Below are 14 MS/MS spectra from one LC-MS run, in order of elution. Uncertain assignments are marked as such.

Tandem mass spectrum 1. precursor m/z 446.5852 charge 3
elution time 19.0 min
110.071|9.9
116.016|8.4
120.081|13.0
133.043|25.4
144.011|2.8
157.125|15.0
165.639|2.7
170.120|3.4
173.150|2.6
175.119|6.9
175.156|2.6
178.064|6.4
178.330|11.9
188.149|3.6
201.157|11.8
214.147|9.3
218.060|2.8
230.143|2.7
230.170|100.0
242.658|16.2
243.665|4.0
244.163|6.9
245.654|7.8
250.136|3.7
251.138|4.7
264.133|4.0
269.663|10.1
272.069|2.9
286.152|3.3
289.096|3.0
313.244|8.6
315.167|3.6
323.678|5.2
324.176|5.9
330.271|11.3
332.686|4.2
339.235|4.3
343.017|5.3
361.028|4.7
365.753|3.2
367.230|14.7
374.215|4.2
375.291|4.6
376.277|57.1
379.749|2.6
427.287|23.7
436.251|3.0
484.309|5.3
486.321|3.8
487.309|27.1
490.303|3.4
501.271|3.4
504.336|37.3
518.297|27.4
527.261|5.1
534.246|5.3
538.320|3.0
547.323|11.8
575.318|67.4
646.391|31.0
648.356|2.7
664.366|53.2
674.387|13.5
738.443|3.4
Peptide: K(tmt)C(cam)GVC(cam)QK(tmt)
Estimated probability: 65%
Could also be: (tmt)-KC(cam)GVC(cam)QK(tmt) (5%); something else (30%)
The site of the modification is ambiguous.
Annotated peaks (top candidate): y1+ +K(tmt) 376.277, y2+ +Q 504.336, y3+ +C(cam) 664.366, y3++ 332.686, b2+ +K(tmt)C(cam) 518.297, b3+ +G 575.318, b4+ +V 674.387, y2-NH3+ 487.309, y3-NH3++ 324.176, b2-NH3+ 501.271, b2-NH3++ 251.138, a1+ 330.271, a2+ 490.303, a3+ 547.323, a4+ 646.391, internal C(cam)G 218.060, internal C(cam)Q 289.096, imm C(cam) 133.043, intact tag 230.170

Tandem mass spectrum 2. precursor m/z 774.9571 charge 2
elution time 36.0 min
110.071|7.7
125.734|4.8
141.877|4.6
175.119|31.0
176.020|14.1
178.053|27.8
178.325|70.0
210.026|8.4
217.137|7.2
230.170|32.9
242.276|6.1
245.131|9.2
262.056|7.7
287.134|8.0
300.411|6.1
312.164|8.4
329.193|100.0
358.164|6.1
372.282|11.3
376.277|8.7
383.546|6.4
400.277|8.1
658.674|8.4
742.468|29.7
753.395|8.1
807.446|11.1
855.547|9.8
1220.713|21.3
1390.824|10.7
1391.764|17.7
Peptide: GIVK(tmt)DIIHDPGR
Estimated probability: 55%
Could also be: something else (45%)
Annotated peaks: y1+ +R 175.119, y3+ +PG 329.193, y7+ 807.446, b5+ 742.468, b6+ +I 855.547, b9+ +IHD 1220.713, y3-NH3+ 312.164, imm H 110.071, intact tag 230.170

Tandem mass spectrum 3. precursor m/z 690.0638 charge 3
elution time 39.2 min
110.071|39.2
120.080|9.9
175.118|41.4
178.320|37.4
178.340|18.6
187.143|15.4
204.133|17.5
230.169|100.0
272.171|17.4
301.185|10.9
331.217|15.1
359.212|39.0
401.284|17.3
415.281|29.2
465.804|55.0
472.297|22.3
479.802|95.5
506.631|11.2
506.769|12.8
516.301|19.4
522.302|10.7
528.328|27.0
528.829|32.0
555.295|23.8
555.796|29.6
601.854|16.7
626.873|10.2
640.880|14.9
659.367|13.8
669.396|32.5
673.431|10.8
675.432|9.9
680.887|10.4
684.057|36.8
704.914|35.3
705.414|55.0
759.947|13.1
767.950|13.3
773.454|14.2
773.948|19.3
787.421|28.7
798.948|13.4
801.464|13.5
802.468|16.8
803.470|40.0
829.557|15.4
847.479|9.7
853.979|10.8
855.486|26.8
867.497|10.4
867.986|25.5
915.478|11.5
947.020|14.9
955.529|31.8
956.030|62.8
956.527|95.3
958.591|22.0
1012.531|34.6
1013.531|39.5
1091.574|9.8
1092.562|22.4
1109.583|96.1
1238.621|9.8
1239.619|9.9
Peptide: (tmt)-ELK(tmt)EPPQGAHFLSR isolated at M+1
Estimated probability: 99%
Intensity explained: 59% | Protein match: Dihydrofolate reductase (DHFR, P00374) | Location: 79-92
Annotated peaks: y1+ +R 175.118, y4+ +FLS 522.302, y5+ +H 659.367, y7+ +GA 787.421, y8+ +Q 915.478, y9+ +P 1012.531, y9++ 506.769, y10+ +P 1109.583, y10++ 555.295, y11+ +E 1238.621, b1+ +(tmt)-E 359.212, b2+ +L 472.297, b3+ +K(tmt) 829.557, b3++ 415.281, b4+ +E 958.591, b4++ 479.802, b5++ +P 528.328, b7++ +PQ 640.880, b8++ +G 669.396, b9++ +A 704.914, y10-H2O+ 1091.574, y10-NH3+ 1092.562, a1+ 331.217, precursor-NH3+++ 684.057, imm H 110.071, imm F 120.080, intact tag 230.169, b5++ isotope 528.829, y10++ isotope 555.796, b9++ isotope 705.414, y9+ isotope 1013.531, y11+ isotope 1239.619

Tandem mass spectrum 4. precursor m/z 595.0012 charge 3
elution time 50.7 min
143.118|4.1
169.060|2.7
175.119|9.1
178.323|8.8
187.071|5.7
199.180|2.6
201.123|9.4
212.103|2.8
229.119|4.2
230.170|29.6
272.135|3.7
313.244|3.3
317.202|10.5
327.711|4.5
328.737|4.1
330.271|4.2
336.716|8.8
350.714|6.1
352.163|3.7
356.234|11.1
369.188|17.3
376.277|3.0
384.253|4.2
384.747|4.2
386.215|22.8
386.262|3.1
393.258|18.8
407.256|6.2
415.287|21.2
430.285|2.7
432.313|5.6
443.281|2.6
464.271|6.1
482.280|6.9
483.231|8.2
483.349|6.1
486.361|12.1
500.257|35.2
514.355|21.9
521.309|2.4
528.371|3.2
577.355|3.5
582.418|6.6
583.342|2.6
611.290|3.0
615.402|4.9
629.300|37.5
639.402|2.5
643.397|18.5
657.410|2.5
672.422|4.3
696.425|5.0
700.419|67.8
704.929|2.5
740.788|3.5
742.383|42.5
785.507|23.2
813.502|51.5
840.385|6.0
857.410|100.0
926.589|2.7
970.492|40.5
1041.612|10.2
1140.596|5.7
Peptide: K(tmt)GVEGLIDIENPNR
Estimated probability: 99%
Error: -1.2 ppm | Intensity explained: 80% | Protein match: 28 kDa heat- and acid-stable phosphoprotein (PDAP1, Q13442) | Location: 75-88
Annotated peaks: y1+ +R 175.119, y3+ +PN 386.215, y4+ +N 500.257, y5+ +E 629.300, y6+ +I 742.383, y7+ +D 857.410, y8+ +I 970.492, y10+ +GL 1140.596, b2+ +K(tmt)G 415.287, b3+ +V 514.355, b4+ +E 643.397, b5+ +G 700.419, b5++ 350.714, b6+ +L 813.502, b6++ 407.256, b7+ +I 926.589, b8+ +D 1041.612, b8++ 521.309, y2-NH3+ 272.135, y3-NH3+ 369.188, y4-NH3+ 483.231, y5-H2O+ 611.290, y7-NH3+ 840.385, a1+ 330.271, a3+ 486.361, a4+ 615.402, a5+ 672.422, a6+ 785.507, internal EG-H2O 169.060, internal EG 187.071, internal VE-CO 201.123, internal NP 212.103, internal VE 229.119, intact tag 230.170

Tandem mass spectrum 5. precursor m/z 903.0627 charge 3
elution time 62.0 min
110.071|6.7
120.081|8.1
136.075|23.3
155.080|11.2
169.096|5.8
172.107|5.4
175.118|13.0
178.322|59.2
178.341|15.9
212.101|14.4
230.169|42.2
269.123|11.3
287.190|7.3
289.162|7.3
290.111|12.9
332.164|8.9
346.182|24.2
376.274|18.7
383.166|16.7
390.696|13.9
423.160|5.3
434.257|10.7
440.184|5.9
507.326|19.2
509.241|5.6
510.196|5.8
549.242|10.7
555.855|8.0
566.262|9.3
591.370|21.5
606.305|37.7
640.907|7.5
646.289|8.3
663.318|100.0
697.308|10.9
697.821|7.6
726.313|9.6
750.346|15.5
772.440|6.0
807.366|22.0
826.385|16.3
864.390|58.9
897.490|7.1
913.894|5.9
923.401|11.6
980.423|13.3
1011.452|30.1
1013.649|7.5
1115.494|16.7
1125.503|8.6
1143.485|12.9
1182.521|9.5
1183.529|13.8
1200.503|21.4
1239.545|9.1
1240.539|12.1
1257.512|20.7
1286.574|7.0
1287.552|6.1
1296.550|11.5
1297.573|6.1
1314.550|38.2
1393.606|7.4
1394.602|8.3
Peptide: (tmt)-GFGDGYN(-nh3)GYGGGPGGGNFGGSPGYGGGR
Estimated probability: 75%
Could also be: something else (25%)
Annotated peaks: y1+ +R 175.118, y3+ +GG 289.162, y4+ +G 346.182, y5+ +Y 509.241, y6+ +G 566.262, y7++ +P 332.164, y8+ +S 750.346, y9+ +G 807.366, y10+ +G 864.390, y11+ +F 1011.452, y12+ +N 1125.503, y13+ +G 1182.521, y14+ +G 1239.545, y15+ +G 1296.550, y16+ +P 1393.606, y16++ 697.308, b1+ +(tmt)-G 287.190, b2+ +F 434.257, b4+ +GD 606.305, b5+ +G 663.318, b6+ +Y 826.385, b7+ +N(-nh3) 923.401, b8+ +G 980.423, b9+ +Y 1143.485, b10+ +G 1200.503, b11+ +G 1257.512, b12+ +G 1314.550, y6-NH3+ 549.242, y7-NH3+ 646.289, a9+ 1115.494, internal GP 155.080, internal GGP 212.101, internal GGGP 269.123, internal PGGGN 383.166, imm F 120.081, imm Y 136.075, intact tag 230.169, y13+ isotope 1183.529, y14+ isotope 1240.539, y16+ isotope 1394.602

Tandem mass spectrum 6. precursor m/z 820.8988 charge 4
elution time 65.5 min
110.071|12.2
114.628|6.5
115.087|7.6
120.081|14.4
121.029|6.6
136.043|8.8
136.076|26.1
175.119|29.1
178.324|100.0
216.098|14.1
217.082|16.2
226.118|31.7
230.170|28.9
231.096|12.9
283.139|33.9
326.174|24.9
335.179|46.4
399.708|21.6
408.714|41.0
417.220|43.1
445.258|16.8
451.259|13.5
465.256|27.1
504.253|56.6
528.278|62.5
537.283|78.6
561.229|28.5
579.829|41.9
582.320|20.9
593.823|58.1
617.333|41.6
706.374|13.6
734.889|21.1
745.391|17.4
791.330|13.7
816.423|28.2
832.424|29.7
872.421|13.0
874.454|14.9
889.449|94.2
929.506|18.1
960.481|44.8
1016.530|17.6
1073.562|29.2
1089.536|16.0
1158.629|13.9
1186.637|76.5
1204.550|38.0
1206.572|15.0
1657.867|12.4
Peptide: (tmt)-SGAHSFISGLPQGYDTEVDEAGSQLSGGQR isolated at M+1
Estimated probability: 99%
Intensity explained: 83% | Protein match: Antigen peptide transporter 1 (TAP1, Q03518) | Location: 619-648
Annotated peaks: y1+ +R 175.119, y4+ +GGQ 417.220, y5+ +S 504.253, y6+ +L 617.333, y7+ +Q 745.391, y8+ +S 832.424, y9+ +G 889.449, y10+ +A 960.481, y11+ +E 1089.536, y12+ +D 1204.550, b3+ +(tmt)-SGA 445.258, b4+ +H 582.320, b5++ +S 335.179, b6+ +F 816.423, b6++ 408.714, b7+ +I 929.506, b7++ 465.256, b8+ +S 1016.530, b9+ +G 1073.562, b9++ 537.283, b10+ +L 1186.637, b10++ 593.823, b12++ +PQ 706.374, b13++ +G 734.889, y9-NH3+ 872.421, b5-H2O++ 326.174, b6-H2O++ 399.708, b9-H2O++ 528.278, internal SQ 216.098, internal DT 217.082, internal PQ 226.118, internal TE 231.096, internal PQG 283.139, internal PQGYD 561.229, imm H 110.071, imm F 120.081, imm Y 136.076, intact tag 230.170

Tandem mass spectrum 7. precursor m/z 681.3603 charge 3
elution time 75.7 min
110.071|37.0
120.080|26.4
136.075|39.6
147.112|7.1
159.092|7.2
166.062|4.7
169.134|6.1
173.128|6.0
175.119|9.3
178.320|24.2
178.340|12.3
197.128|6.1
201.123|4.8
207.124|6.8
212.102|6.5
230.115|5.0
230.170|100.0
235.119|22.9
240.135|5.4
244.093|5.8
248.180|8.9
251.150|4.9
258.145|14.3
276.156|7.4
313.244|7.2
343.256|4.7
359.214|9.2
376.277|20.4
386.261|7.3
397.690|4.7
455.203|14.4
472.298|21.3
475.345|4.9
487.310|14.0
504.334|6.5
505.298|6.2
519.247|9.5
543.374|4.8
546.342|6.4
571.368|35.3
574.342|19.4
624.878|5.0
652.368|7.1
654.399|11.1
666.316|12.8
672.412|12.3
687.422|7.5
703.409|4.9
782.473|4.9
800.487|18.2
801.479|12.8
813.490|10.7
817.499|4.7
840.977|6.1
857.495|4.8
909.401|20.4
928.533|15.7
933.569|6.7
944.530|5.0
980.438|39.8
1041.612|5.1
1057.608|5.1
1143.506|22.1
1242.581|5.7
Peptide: (tmt)-C(cam)EFQDAYVLLSE(-h2o)K(tmt)
Estimated probability: 70%
Could also be: (tmt)-C(cam)EFQDAYVLLS(-h2o)EK(tmt) (15%)
The site of the modification is ambiguous.
Protein match: 60 kDa heat shock protein, mitochondrial (HSPD1, P10809) | Location: 237-249
Annotated peaks (top candidate): y1+ +K(tmt) 376.277, y2+ +E(-h2o) 487.310, y3+ +S 574.342, y4+ +L 687.422, b2+ +(tmt)-C(cam)E 519.247, b3+ +F 666.316, b5+ +QD 909.401, b6+ +A 980.438, b7+ +Y 1143.506, b8+ +V 1242.581, imm F 120.080, imm Y 136.075, intact tag 230.170

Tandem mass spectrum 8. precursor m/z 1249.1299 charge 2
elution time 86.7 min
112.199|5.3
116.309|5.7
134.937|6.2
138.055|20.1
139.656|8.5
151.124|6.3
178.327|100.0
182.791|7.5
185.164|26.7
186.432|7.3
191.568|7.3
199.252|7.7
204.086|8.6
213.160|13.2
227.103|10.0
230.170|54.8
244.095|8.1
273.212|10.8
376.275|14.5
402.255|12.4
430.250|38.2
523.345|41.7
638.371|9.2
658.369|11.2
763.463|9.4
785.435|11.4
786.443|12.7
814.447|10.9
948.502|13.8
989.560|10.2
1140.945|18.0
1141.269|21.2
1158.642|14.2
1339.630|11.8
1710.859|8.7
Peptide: (tmt)-AEPSISYSC(cam)NPLYFDFK(tmt) isolated at M+1
Estimated probability: 99%
Intensity explained: 42% | Protein match: G patch domain-containing protein 8 (GPATCH8, Q9UKJ3) | Location: 561-577
Annotated peaks: y1+ +K(tmt) 376.275, y2+ +F 523.345, y3+ +D 638.371, y4+ +F 785.435, y5+ +Y 948.502, y7+ +PL 1158.642, b2+ +(tmt)-AE 430.250, b6+ 814.447, a1+ 273.212, a2+ 402.255, intact tag 230.170, y4+ isotope 786.443

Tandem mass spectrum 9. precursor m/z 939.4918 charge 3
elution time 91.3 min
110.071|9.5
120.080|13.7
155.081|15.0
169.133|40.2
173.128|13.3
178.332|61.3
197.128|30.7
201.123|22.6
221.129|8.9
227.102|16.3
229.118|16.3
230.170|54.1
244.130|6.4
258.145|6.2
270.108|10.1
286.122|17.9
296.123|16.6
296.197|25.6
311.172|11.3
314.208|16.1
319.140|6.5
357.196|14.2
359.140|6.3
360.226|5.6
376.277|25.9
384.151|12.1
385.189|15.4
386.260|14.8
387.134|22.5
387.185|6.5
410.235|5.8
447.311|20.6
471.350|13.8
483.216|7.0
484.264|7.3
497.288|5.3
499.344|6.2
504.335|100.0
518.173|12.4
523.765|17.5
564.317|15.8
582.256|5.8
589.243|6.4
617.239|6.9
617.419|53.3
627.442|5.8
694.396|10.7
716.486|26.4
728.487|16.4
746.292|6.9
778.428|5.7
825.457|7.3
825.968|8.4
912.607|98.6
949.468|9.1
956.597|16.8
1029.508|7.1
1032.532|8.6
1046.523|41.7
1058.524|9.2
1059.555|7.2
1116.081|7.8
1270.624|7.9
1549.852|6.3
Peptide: SILIDESTQATEPEC(cam)MVPVVLGAK(tmt)
Estimated probability: 90%
Error: -0.5 ppm | Intensity explained: 45% | Protein match: Regulator of nonsense transcripts 1 (UPF1, Q92900) | Location: 643-666
Annotated peaks: y1+ +K(tmt) 376.277, y2+ +A 447.311, y3+ +G 504.335, y4+ +L 617.419, y5+ +V 716.486, y7+ +PV 912.607, b2+ +SI 201.123, b3+ +L 314.208, b10+ 1058.524, b3-H2O+ 296.197, b12-H2O+ 1270.624, a2+ 173.128, internal PEC(cam) 387.134, internal PEC(cam)M 518.173, internal PEC(cam)MV 617.239, intact tag 230.170

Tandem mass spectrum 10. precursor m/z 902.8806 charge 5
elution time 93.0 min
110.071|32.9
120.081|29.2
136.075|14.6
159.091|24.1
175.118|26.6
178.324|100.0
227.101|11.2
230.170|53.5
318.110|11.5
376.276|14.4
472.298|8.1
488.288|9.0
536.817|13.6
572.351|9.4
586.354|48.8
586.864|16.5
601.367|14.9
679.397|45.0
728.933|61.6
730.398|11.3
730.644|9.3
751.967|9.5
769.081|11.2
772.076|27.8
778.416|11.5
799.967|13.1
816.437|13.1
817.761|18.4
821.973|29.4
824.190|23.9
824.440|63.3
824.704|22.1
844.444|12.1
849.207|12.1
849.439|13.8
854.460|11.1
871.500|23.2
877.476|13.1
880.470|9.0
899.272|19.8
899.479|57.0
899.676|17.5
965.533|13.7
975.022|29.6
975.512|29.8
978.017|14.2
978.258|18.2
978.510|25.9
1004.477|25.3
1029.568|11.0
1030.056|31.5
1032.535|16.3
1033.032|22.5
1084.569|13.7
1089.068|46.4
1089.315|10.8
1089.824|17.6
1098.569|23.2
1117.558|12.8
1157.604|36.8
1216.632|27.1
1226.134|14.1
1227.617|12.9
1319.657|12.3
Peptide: (tmt)-LGADK(tmt)EVWVWVMGEHHLDK(tmt)PYDVLC(cam)NEIIAER isolated at M+1
Estimated probability: 99%
Intensity explained: 62% | Protein match: SH2 domain-containing protein 4A (SH2D4A, Q9H788) | Location: 70-101
Annotated peaks: y1+ +R 175.118, y4+ +IAE 488.288, y5+ +I 601.367, y6+ +E 730.398, y7+ +N 844.444, y8+ +C(cam) 1004.477, y9+ +L 1117.558, y10+ +V 1216.632, y14++ 975.022, y15++ +D 1032.535, y16++ +L 1089.068, y17++ +H 1157.604, y17+++ 772.076, y18++ +H 1226.134, y18+++ 817.761, b5++ 472.298, b6++ +E 536.817, b7++ +V 586.354, b8++ +W 679.397, b9++ +V 728.933, b10++ +W 821.973, b11++ +V 871.500, b13++ +MG 965.533, b14++ +E 1030.056, b15++ +H 1098.569, b16+++ +H 778.416, b18+++ +LD 854.460, precursor-NH3^5 899.272, internal MGE 318.110, imm H 110.071, imm Y 136.075, imm W 159.091, intact tag 230.170, precursor-NH3^5 isotope 899.479, precursor-NH3^5 2nd isotope 899.676, y15++ isotope 1033.032

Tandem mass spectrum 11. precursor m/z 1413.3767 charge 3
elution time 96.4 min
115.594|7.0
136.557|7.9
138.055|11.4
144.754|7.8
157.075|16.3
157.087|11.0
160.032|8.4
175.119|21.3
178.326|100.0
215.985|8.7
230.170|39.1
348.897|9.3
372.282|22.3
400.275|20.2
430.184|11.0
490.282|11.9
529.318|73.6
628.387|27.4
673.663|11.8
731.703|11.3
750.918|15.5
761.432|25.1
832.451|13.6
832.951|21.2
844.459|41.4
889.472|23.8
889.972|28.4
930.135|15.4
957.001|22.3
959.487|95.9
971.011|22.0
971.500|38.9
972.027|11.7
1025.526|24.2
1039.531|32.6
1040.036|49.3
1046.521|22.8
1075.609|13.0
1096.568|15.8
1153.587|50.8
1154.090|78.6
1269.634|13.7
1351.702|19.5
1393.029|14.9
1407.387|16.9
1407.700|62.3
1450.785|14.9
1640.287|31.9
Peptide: (tmt)-GLEVTDDSPK(tmt)YNYHLDSSGSYVFENTVATVMALR isolated at M+1
Estimated probability: 98%
Intensity explained: 59% | Protein match: Alanine--tRNA ligase, cytoplasmic (AARS1, P49588) | Location: 477-510
Annotated peaks: y1+ +R 175.119, y4+ +MAL 490.282, y7+ +ATV 761.432, y12+ 1351.702, b2+ +(tmt)-GL 400.275, b3+ +E 529.318, b4+ +V 628.387, b6+ +TD 844.459, b7+ +D 959.487, b8+ +S 1046.521, b10++ +PK(tmt) 750.918, b11++ +Y 832.451, b12++ +N 889.472, b13++ +Y 971.011, b14++ +H 1039.531, b16++ +LD 1153.587, a2+ 372.282, intact tag 230.170, b11++ isotope 832.951, b12++ isotope 889.972, b14++ isotope 1040.036, b16++ isotope 1154.090

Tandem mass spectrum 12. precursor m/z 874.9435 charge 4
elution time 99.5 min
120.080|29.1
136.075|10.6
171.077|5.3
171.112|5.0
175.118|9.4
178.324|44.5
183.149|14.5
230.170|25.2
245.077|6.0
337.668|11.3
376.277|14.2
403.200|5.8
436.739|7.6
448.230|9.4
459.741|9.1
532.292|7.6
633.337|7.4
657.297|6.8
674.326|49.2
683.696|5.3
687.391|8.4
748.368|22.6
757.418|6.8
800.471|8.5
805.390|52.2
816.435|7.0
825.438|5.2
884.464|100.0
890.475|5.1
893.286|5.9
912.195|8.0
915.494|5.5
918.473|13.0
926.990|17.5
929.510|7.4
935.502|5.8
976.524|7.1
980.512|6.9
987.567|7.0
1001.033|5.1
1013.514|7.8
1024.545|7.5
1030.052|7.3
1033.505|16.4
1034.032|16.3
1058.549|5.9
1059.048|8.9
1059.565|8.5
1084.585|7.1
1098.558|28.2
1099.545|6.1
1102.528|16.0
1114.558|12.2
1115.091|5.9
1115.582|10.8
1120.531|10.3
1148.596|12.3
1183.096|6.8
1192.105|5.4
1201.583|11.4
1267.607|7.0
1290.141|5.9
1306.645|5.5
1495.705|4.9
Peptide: (tmt)-TSNTDGIDSFLDK(tmt)VDEVSTEPIPESWR isolated at M+1
Estimated probability: 99%
Intensity explained: 68% | Protein match: Long-chain fatty acid transport protein 2 (SLC27A2, O14975) | Location: 185-211
Annotated peaks: y1+ +R 175.118, y3+ +SW 448.230, y5+ +PE 674.326, y5++ 337.668, y7+ +PI 884.464, y8+ +E 1013.514, y9+ +T 1114.558, y10+ +S 1201.583, y15++ 1001.033, y16++ +D 1058.549, y17++ +L 1115.091, b3+ +(tmt)-TSN 532.292, b4+ +T 633.337, b5+ +D 748.368, b6+ +G 805.390, b7+ +I 918.473, b8+ +D 1033.505, b9+ +S 1120.531, b10+ +F 1267.607, b12+ +LD 1495.705, b13++ +K(tmt) 926.990, b14++ +V 976.524, b15++ +D 1034.032, b16++ +E 1098.558, b20++ 1306.645, y5-NH3+ 657.297, b9-H2O+ 1102.528, b18-NH3++ 1183.096, a7+ 890.475, internal GI 171.112, internal DE 245.077, internal DK(tmt)VD 687.391, imm F 120.080, intact tag 230.170, y16++ isotope 1059.048

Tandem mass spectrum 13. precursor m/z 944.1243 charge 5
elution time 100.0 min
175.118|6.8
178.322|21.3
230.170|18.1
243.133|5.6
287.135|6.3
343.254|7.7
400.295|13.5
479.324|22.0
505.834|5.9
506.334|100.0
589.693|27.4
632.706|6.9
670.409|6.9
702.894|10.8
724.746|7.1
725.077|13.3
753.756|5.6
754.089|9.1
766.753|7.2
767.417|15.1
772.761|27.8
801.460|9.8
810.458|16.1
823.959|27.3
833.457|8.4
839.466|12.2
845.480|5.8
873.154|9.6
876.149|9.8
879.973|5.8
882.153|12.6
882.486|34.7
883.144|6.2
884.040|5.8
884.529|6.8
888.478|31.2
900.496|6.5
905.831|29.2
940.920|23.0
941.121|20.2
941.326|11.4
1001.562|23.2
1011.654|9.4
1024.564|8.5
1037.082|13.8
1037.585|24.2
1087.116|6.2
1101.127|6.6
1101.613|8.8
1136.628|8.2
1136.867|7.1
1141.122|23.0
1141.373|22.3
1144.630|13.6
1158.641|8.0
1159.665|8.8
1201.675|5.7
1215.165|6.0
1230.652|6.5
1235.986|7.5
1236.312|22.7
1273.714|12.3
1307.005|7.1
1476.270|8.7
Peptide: (tmt)-IVK(tmt)PN(deam)GEK(tmt)PDEFESGISQALLELEMNSDLK(tmt)AQLR
Estimated probability: 98%
Error: -0.3 ppm | Intensity explained: 66% | Protein match: Small ribosomal subunit protein eS7 (RPS7, P62081) | Location: 8-41
Annotated peaks: y1+ +R 175.118, y6++ 479.324, y10++ 702.894, y11++ +E 767.417, y12++ +L 823.959, y13++ +E 888.478, y15++ +LL 1001.562, y16++ +A 1037.082, y18++ +SQ 1144.630, y29+++ 1235.986, b1+ +(tmt)-I 343.254, b3++ +VK(tmt) 400.295, b5+ +PN(deam) 1011.654, b5++ 506.334, b10++ 884.040, b10+++ 589.693, b11+++ +E 632.706, b13+++ +FE 724.746, b14+++ +S 753.756, b15++ +G 1158.641, b15+++ 772.761, b16+++ +I 810.458, b17+++ +S 839.466, b18+++ +Q 882.153, b19+++ +A 905.831, y13-NH3++ 879.973, internal LE 243.133, internal SQA 287.135, intact tag 230.170, b13+++ isotope 725.077, b14+++ isotope 754.089, b18+++ isotope 882.486, y16++ isotope 1037.585, y29+++ isotope 1236.312

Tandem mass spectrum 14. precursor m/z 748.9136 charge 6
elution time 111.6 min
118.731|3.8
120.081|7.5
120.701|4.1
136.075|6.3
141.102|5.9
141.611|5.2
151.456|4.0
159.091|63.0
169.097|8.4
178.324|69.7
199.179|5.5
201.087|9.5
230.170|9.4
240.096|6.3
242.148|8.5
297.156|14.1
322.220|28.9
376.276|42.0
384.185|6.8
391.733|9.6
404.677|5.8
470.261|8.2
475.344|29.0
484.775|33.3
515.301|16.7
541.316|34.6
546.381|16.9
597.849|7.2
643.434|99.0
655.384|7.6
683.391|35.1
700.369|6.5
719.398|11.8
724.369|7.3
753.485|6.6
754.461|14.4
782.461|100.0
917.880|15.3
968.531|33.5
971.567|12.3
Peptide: (tmt)-GEVPAVWLLDAGIITQETLEALAQGTQSPAQVAEQPAVK(tmt) isolated at M+1
Estimated probability: 60%
Could also be: something else (40%)
Annotated peaks: y1+ +K(tmt) 376.276, y2+ +V 475.344, y3+ +A 546.381, y4+ +P 643.434, y4++ 322.220, y7+ +AEQ 971.567, b3+ +(tmt)-GEV 515.301, b5+ +PA 683.391, b6+ +V 782.461, b7+ +W 968.531, y5-NH3+ 754.461, internal PA-CO 141.102, internal PA 169.097, internal EA 201.087, internal AGI 242.148, internal PAQ 297.156, internal QSPA 384.185, imm W 159.091, intact tag 230.170

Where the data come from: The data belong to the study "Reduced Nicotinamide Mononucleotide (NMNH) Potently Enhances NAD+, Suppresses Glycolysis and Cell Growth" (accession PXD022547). The sample was prepared from Homo sapiens. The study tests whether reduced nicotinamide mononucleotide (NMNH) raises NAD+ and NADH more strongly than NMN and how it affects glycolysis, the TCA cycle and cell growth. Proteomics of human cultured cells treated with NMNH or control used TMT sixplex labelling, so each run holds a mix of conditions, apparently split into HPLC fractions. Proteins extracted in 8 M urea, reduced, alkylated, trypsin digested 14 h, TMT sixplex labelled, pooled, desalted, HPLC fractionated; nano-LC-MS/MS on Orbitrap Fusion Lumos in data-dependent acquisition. The sample was digested using trypsin. Fragmentation was carried out by HCD, with Orbitrap Fusion Lumos as the instrument.